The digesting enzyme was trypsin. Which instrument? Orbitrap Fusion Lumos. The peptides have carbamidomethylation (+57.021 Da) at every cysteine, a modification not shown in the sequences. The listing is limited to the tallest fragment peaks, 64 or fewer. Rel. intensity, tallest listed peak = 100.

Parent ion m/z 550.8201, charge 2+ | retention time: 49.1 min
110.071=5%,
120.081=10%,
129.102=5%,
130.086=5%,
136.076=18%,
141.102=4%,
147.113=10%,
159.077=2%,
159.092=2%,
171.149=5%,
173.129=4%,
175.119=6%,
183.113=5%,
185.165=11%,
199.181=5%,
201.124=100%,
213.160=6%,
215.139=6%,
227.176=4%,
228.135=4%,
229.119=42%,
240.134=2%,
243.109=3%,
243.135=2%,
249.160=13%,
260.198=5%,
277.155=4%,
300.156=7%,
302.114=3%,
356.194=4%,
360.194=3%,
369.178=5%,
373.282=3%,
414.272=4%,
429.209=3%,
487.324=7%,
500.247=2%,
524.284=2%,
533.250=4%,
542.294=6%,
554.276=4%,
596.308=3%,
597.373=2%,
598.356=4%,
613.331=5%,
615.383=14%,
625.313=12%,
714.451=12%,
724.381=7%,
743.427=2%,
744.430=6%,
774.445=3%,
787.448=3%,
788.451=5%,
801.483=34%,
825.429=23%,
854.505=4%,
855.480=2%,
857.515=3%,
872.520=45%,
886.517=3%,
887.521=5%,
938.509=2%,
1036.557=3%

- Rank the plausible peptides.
  DLASVQNLIK (0.99)

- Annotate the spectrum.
  201.12 -> a2, 872.52 -> y8, 229.12 -> b2, 801.48 -> y7, 615.38 -> y5, 714.45 -> y6, 147.11 -> y1, 487.32 -> y4, 300.16 -> b3, 260.20 -> y2, 129.10 -> y1-H2O, 130.09 -> y1-NH3, 369.18 -> b4-H2O, 199.18 -> LI-CO internal, 227.18 -> LI internal, 228.14 -> VQ internal, 598.36 -> y5-NH3, 854.51 -> y8-H2O, 356.19 -> QNL internal, 373.28 -> y3, 429.21 -> SVQN internal, 243.11 -> QN internal, 596.31 -> b6-H2O, 159.08 -> AS internal

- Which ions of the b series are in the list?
  b2 and b3.